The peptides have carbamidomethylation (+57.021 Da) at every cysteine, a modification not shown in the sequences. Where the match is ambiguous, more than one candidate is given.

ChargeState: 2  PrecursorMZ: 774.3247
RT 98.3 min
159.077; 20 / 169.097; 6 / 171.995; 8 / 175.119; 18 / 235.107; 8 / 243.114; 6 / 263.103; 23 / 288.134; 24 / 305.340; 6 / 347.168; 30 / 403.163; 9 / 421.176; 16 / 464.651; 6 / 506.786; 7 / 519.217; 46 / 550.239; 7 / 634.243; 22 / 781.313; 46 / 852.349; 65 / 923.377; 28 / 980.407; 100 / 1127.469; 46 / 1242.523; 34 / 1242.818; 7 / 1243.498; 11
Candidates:
1. GTFDFGAAFDGDGDR (0.99)
PTMs: none
Monoisotopic mass: 1546.6325 Da
Precursor mass error: +1.5 ppm
Share of listed intensity explained: 84%
Cleavages seen: 10 of 14
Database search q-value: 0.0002
Protein match: phosphoglucomutase (alpha-D-glucose-1,6-bisphosphate-dependent) (RvY_19258-1, A0A1D1W9X9)
What each peak is:
| m/z | ion |
|---|---|
| 159.077 | b2 |
| 175.119 | y1 |
| 235.107 | int FD-CO |
| 263.103 | int FD |
| 288.134 | b3-H2O |
| 347.168 | y3 |
| 403.163 | b4-H2O |
| 421.176 | b4 |
| 519.217 | y5 |
| 634.243 | y6 |
| 781.313 | y7 |
| 852.349 | y8 |
| 923.377 | y9 |
| 980.407 | y10 |
| 1127.469 | y11 |

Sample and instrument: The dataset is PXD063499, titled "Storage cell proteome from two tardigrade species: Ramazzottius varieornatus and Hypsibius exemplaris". Species in the dataset: Ramazzottius varieornatus and Hypsibius exemplaris. The sample: material: storage cells; treatment: starved 48 h. Protease used: trypsin. Peptides were fragmented with HCD and the spectra were recorded on Orbitrap Exploris 480.